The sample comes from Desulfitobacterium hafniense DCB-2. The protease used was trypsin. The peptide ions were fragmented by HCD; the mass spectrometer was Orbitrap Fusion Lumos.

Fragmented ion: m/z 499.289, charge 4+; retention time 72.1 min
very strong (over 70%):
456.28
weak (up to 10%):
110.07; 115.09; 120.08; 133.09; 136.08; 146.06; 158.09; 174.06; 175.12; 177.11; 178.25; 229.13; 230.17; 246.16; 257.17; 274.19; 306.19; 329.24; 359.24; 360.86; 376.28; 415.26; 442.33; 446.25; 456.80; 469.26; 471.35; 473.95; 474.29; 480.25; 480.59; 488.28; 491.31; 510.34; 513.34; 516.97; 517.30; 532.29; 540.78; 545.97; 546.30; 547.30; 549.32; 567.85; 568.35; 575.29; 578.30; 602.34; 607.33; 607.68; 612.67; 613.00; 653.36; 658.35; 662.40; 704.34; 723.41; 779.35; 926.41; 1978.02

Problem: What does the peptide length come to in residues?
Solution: Peptide length = 12 residues.

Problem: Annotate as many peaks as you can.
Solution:
| m/z | ion |
|---|---|
| 175.12 | y1 +R |
| 246.16 | y2 +A |
| 359.24 | y3 +L |
| 549.32 | y4 +W(+3.99) |
| 662.40 | y5 +I |
| 510.34 | y6++ +K(+229.16) |
| 567.85 | y7++ +D |
| 473.95 | y9+++ +ER |
| 516.97 | y10+++ +E |
| 446.25 | b2 +(+229.16)-TD |
| 575.29 | b3 +E |
| 704.34 | b4 +E |
| 723.41 | b8++ |
| 545.97 | b9+++ +W(+3.99) |
| 158.09 | y1-NH3 |
| 229.13 | y2-NH3 |
| 532.29 | y4-NH3 |
| 658.35 | b7-NH3++ |
| 547.30 | a3 |
| 230.17 | whole tag |
| 474.29 | y9+++ isotope |
| 517.30 | y10+++ isotope |
| 546.30 | b9+++ isotope |
| 568.35 | y7++ isotope |

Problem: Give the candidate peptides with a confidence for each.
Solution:
1. (+229.16)-TDEERDK(+229.16)IW(+3.99)LAR: 90%

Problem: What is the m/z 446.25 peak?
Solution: The annotation at m/z 446.25 is b2, which stands for the first 2 residues (TD), charge 1+.

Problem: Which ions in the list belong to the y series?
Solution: y1, y2, y3, y4, y5, y6, y7, y9 and y10.

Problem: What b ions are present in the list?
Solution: b2, b3, b4, b8 and b9.